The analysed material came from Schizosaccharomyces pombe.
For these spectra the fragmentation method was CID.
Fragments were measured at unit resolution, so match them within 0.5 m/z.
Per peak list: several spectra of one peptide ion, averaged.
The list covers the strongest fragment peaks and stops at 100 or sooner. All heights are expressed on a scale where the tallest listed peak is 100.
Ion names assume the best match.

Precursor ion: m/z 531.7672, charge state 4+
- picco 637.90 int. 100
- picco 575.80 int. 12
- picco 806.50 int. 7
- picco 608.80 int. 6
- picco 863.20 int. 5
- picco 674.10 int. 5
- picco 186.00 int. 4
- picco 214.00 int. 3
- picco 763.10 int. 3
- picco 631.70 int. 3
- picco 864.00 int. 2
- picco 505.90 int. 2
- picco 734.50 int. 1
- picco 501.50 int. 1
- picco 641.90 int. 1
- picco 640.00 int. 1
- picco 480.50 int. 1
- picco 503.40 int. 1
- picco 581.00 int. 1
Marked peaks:
| m/z | ion |
|---|---|
| 214.00 | b2 |
| 575.80 | y18+++ |
| 608.80 | y19+++ |
| 637.90 | y20+++ |
| 763.10 | y16++ |
| 806.50 | y17++ |
| 863.20 | y18++ |
What it could be:
#1 NVSVISGGGAGHEPTHSSFVGK, probability 0.90
Modified residues: none
Elemental formula: C91H142N28O31
Calculated mass: 2123.0396 Da
Share of listed intensity explained: 85%
Stretches of unproven order: N1-V2, G7-K22